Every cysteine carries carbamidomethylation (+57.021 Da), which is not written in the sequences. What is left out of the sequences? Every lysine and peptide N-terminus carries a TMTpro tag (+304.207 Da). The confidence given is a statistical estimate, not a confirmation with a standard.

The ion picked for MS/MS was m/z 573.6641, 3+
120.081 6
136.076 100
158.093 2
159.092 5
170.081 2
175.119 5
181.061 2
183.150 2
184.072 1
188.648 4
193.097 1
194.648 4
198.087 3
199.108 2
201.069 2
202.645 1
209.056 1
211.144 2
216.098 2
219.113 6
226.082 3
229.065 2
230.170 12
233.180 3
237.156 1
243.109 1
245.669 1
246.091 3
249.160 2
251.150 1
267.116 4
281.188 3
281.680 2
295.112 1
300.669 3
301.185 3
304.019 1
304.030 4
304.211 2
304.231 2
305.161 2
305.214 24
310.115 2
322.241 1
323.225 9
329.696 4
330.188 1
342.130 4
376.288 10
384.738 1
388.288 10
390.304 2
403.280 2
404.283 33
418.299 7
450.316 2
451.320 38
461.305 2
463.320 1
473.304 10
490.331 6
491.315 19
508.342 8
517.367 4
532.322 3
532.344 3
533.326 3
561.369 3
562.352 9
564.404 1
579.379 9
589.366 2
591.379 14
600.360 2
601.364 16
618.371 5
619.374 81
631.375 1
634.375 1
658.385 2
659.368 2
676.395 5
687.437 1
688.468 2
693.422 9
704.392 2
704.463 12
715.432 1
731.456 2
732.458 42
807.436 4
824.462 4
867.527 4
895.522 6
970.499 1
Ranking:
  VSQLYMNQK - 99%
PTMs: only the fixed ones | Mass error: +1.3 ppm | Source protein: Glycogen phosphorylase, liver form (Pygl, P09811) | Neutral mass: 1717.970 Da
Interpreted peaks: {"imm. Y": 136.076, "b3": 619.374, "b4": 732.458, "y1": 451.320, "b1": 404.283, "cleaved tag": 305.214, "b2": 491.315, "b3-H2O": 601.364, "a3": 591.379, "a4": 704.463, "b2-H2O": 473.304, "a1": 376.288, "y3": 693.422, "y2": 579.379, "y2-NH3": 562.352, "b5": 895.522, "y3-NH3": 676.395, "int(YM-CO)": 267.116, "y4": 824.462, "y4-NH3": 807.436, "a5": 867.527, "y2-H2O": 561.369, "int(SQ-H2O)": 198.087, "int(MN)": 246.091, "int(SQ)": 216.098, "y2-NH3^2": 281.680, "int(NQ)": 243.109, "b4-NH3": 715.432, "a2": 463.320, "y5-NH3": 970.499, "int(YM)": 295.112}

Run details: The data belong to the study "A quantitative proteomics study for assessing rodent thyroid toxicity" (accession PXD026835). Organism(s): Rattus norvegicus. Male Wistar rats were fed the direct thyroid toxicant propylthiouracil or the indirect toxicant phenytoin at two doses for 2 or 4 weeks, or 4 weeks plus 2 weeks recovery, with vehicle-diet controls, to study thyroid toxicity by multi-omics. Liver and thyroid proteomes were measured in TMTpro 16-plex mixes, each combining treatment groups, controls and a pooled reference. The runs here are the two fractions of one liver TMT mix. enzyme=trypsin. Instrument and fragmentation method: Q Exactive HF, HCD.